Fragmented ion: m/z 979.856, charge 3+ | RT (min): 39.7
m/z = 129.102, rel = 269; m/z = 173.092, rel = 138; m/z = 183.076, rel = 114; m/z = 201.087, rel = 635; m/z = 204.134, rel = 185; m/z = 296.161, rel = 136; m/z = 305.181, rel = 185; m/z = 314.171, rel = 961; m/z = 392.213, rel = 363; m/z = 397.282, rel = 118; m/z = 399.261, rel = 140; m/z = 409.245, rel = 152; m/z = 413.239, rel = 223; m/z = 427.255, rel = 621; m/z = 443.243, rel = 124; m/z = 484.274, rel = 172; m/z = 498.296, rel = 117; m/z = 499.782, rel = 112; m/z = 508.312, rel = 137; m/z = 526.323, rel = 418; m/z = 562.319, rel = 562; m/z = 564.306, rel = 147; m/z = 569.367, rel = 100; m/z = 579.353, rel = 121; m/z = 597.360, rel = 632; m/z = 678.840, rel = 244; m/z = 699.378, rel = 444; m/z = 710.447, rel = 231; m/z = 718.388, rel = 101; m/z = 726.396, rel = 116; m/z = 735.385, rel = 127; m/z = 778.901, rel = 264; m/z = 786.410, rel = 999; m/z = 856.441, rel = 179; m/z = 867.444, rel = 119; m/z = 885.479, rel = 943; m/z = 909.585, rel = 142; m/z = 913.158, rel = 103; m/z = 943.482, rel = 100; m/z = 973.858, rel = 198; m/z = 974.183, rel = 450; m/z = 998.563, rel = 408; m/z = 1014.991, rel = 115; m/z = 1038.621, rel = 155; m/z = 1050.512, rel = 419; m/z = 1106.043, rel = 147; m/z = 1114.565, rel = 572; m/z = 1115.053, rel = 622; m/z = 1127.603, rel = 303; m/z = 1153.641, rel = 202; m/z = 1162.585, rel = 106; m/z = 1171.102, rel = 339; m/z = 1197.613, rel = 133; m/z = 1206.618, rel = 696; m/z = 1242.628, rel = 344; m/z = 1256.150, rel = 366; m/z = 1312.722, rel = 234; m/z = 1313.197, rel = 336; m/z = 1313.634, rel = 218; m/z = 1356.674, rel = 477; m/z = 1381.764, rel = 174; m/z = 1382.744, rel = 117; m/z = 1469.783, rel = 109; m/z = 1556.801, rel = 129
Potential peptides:
1. EAILVAIKAEDLDSLNDEIVSHGLSTGK 0.99
Elemental formula: C127H213N33O46
Theoretical neutral mass: 2936.5342 Da
Explained intensity: 85%
Backbone bonds with an ion: 23 of 27
From protein: Cell division protein FtsA (Amuc_1101, B2UR42)
Residues: 112-139
Protein's organism: Akkermansia muciniphila
Precursor neutral mass: 2936.546 Da
Labelled peaks:
m/z = 129.102, rel = 269, ann = y1-H2O+; m/z = 173.092, rel = 138, ann = a2+; m/z = 183.076, rel = 114, ann = b2-H2O+; m/z = 201.087, rel = 635, ann = b2+; m/z = 204.134, rel = 185, ann = y2+; m/z = 296.161, rel = 136, ann = b3-H2O+; m/z = 305.181, rel = 185, ann = y3+; m/z = 314.171, rel = 961, ann = b3+; m/z = 392.213, rel = 363, ann = y4+; m/z = 397.282, rel = 118, ann = int(AILV); m/z = 399.261, rel = 140, ann = a4+; m/z = 409.245, rel = 152, ann = b4-H2O+; m/z = 413.239, rel = 223, ann = ?; m/z = 427.255, rel = 621, ann = b4+; m/z = 443.243, rel = 124, ann = y9++; m/z = 484.274, rel = 172, ann = ?; m/z = 498.296, rel = 117, ann = ?; m/z = 499.782, rel = 112, ann = y10++; m/z = 508.312, rel = 137, ann = b5-H2O+; m/z = 526.323, rel = 418, ann = b5+; m/z = 562.319, rel = 562, ann = y6+; m/z = 564.306, rel = 147, ann = y11++; m/z = 569.367, rel = 100, ann = a6+; m/z = 579.353, rel = 121, ann = b6-H2O+; m/z = 597.360, rel = 632, ann = b6+; m/z = 678.840, rel = 244, ann = y13++; m/z = 699.378, rel = 444, ann = y7+; m/z = 710.447, rel = 231, ann = b7+; m/z = 718.388, rel = 101, ann = ?; m/z = 726.396, rel = 116, ann = ?; m/z = 735.385, rel = 127, ann = y14++; m/z = 778.901, rel = 264, ann = y15++; m/z = 786.410, rel = 999, ann = y8+; m/z = 856.441, rel = 179, ann = ?; m/z = 867.444, rel = 119, ann = ?; m/z = 885.479, rel = 943, ann = y9+; m/z = 909.585, rel = 142, ann = b9+; m/z = 913.158, rel = 103, ann = y26+++; m/z = 943.482, rel = 100, ann = ?; m/z = 973.858, rel = 198, ann = prec-H2O+++; m/z = 974.183, rel = 450, ann = prec-NH3+++; m/z = 998.563, rel = 408, ann = y10+; m/z = 1014.991, rel = 115, ann = y19++; m/z = 1038.621, rel = 155, ann = b10+; m/z = 1050.512, rel = 419, ann = y20++; m/z = 1106.043, rel = 147, ann = y21-NH3++; m/z = 1114.565, rel = 572, ann = y21++; m/z = 1115.053, rel = 622, ann = ?; m/z = 1127.603, rel = 303, ann = y11+; m/z = 1153.641, rel = 202, ann = b11+; m/z = 1162.585, rel = 106, ann = y22-NH3++; m/z = 1171.102, rel = 339, ann = y22++; m/z = 1197.613, rel = 133, ann = y23-H2O++; m/z = 1206.618, rel = 696, ann = y23++; m/z = 1242.628, rel = 344, ann = y12+; m/z = 1256.150, rel = 366, ann = y24++; m/z = 1312.722, rel = 234, ann = ?; m/z = 1313.197, rel = 336, ann = ?; m/z = 1313.634, rel = 218, ann = ?; m/z = 1356.674, rel = 477, ann = y13+; m/z = 1381.764, rel = 174, ann = b13+; m/z = 1382.744, rel = 117, ann = ?; m/z = 1469.783, rel = 109, ann = ?; m/z = 1556.801, rel = 129, ann = y15+

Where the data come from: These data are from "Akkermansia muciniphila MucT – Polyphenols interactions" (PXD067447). The analysed material came from Akkermansia muciniphila ATCC BAA-835. Proteolysis was carried out with trypsin. Fragmentation: HCD; instrument: Orbitrap Exploris 480.